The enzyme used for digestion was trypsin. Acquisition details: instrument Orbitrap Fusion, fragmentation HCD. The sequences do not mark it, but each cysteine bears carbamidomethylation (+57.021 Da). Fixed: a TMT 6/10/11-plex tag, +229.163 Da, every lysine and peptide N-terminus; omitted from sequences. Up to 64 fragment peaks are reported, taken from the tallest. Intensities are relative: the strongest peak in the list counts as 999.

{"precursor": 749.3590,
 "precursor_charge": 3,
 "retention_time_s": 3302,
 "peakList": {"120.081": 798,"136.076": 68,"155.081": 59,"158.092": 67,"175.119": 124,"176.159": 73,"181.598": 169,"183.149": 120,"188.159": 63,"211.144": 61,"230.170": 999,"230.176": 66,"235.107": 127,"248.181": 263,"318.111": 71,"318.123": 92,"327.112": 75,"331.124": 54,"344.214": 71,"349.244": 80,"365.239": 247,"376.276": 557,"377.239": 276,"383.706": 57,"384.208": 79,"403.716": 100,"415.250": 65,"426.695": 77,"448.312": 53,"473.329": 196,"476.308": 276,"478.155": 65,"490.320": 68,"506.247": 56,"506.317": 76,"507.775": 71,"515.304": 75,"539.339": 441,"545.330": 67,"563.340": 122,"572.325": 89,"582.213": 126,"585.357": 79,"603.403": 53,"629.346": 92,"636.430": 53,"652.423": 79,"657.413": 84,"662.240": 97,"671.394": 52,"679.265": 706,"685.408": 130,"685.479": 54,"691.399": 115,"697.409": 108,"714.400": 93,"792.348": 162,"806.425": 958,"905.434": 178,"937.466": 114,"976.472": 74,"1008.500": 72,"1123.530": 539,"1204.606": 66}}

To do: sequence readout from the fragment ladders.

The precursor ion at m/z 749.3590 carries charge 3+, so its neutral mass is 2245.055 Da.

Here is the y series, read from the C-terminus and starting from water plus a proton (19.018):
y1 175.119: +156.101 = R
y(n) 582.213: +407.094 = a stretch of undetermined residues
y(n) 679.265: +97.052 = P
y(n) 792.348: +113.083 = L/I
y(n) 905.434: +113.086 = L/I
y(n) 976.472: +71.038 = A
The gap from the last y ion to the whole peptide (MH+) is 1269.59, which corresponds to a stretch of undetermined residues

b series from the N-terminal end, starting value H+ (1.007):
b1 377.239: +376.232 = F with the terminal +229.16
b2 476.308: +99.069 = V
b3 563.340: +87.032 = S
b4 691.399: +128.059 = Q
b5 806.425: +115.026 = D
b6 937.466: +131.041 = M
b7 1008.500: +71.034 = A
b8 1123.530: +115.030 = D

Given the precursor mass, the b ion at 1123.530 and the y ion at 976.472 break bonds that are 147.07 apart: F

Result: FVSQDMADFALLP<gap 407.094>R, incomplete where a mass is shown. Leu and Ile weigh the same, so both are written L.

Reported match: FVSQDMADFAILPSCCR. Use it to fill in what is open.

- SC(cam)C(cam): calculated 407.093, observed 407.094
The whole peptide comes to 2245.053 Da, against 2245.055 measured.

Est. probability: 99%
Fragment assignments: immonium F 120.08; y1-NH3 158.09; y1 175.12; internal LP-CO 183.15; internal LP 211.14; cleaved tag 230.17; internal DMA 318.11; y2-NH3 318.12; internal SQD 331.12; a1 349.24; b1 377.24; a2 448.31; b2 476.31; y3-NH3 478.16; b3-H2O 545.33; b3 563.34; y4 582.21; y5-NH3 662.24; y5 679.27; b4 691.40; y6 792.35; b5 806.43; y7 905.43; b6 937.47; y8 976.47; b7 1008.50; b8 1123.53